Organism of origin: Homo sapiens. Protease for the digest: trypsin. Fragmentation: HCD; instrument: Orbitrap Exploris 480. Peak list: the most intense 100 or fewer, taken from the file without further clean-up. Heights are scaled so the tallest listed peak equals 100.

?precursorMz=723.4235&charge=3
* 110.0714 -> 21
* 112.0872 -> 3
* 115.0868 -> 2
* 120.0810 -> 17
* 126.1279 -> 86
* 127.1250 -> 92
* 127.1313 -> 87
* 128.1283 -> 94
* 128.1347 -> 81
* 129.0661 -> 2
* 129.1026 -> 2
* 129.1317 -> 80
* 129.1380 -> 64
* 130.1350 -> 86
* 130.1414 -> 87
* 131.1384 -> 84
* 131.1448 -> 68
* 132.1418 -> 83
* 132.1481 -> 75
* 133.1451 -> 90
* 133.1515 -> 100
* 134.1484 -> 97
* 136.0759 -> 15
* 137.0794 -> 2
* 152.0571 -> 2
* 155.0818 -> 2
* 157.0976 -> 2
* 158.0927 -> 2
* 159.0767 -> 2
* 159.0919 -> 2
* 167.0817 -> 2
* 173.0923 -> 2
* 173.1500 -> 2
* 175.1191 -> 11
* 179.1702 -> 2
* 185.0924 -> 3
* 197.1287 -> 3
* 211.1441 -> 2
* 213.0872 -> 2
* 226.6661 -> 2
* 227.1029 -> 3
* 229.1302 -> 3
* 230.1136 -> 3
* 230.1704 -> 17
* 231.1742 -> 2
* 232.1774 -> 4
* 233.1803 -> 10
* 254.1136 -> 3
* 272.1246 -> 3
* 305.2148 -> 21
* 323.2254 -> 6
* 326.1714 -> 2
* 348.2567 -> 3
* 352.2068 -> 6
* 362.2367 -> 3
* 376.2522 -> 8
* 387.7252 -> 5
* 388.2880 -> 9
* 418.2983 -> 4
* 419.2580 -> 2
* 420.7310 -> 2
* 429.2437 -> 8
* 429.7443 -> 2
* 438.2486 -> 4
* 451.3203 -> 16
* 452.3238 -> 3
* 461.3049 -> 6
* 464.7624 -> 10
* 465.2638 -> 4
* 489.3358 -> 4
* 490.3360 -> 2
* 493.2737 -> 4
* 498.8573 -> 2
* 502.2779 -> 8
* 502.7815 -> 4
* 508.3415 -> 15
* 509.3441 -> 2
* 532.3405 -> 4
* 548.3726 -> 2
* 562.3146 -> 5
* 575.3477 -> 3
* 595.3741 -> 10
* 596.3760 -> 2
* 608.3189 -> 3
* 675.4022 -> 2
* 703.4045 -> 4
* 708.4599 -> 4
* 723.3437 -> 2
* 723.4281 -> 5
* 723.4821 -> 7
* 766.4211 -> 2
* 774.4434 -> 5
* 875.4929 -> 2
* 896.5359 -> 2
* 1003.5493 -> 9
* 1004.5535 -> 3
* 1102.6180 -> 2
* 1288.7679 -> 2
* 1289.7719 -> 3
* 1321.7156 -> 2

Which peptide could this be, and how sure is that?
[+304.2071]-GVNQATAGVVASTISGK[+304.2071]
Match confidence: confident, 99%

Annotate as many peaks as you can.
451.3203 y_1
508.3415 y_2
595.3741 y_3
708.4599 y_4
896.5359 y_6
362.2367 b_1
461.3049 b_2
575.3477 b_3
703.4045 b_4
774.4434 b_5
875.4929 b_6
1003.5493 b_8
1102.6180 b_9
723.4281 precursor^3
230.1136 int. TAG
305.2148 whole tag
126.1279 reporter
127.1250 reporter
127.1313 reporter
128.1283 reporter
128.1347 reporter
129.1317 reporter
129.1380 reporter
130.1350 reporter
130.1414 reporter
131.1384 reporter
131.1448 reporter
132.1418 reporter
132.1481 reporter
133.1451 reporter
133.1515 reporter
134.1484 reporter
452.3238 y_1 13C
509.3441 y_2 13C
596.3760 y_3 13C
1004.5535 b_8 13C

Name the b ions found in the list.
b1, b2, b3, b4, b5, b6, b8 and b9.

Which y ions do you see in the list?
y1, y2, y3, y4 and y6.

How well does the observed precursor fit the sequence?
m/z calculated: 723.4225. Resulting error: +1.3 ppm.